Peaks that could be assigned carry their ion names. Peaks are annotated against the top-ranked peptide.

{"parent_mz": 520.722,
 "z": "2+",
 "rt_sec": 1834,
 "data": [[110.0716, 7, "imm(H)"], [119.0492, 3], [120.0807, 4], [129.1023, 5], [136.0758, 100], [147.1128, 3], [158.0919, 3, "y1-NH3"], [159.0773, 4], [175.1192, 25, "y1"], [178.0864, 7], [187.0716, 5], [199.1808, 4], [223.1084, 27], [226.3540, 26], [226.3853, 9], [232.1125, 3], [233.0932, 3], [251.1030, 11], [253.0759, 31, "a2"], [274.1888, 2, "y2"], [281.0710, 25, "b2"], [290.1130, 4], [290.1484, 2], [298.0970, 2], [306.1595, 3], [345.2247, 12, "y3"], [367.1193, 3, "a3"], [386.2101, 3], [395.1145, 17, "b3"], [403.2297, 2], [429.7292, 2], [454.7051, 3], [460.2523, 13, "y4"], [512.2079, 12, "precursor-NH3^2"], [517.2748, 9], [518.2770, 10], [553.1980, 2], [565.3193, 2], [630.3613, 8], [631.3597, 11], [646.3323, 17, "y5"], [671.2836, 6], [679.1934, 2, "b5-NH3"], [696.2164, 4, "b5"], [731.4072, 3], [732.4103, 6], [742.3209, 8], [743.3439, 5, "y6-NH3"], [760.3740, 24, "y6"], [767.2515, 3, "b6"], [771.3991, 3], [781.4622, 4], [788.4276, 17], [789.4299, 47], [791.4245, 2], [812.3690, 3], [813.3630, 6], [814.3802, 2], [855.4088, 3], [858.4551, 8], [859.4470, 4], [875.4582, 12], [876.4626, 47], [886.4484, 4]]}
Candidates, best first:
1. C(+39.99)HNWDAVR (prob. 75%)

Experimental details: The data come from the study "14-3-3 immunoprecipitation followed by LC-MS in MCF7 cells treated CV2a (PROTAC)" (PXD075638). The origin of the sample is Homo sapiens. Sample details: strain: MCF7; material: cells; extract: pan-14-3-3 immunoprecipitation. The digest was prepared with trypsin. MS instrument: Orbitrap Exploris 480 | fragmentation: HCD.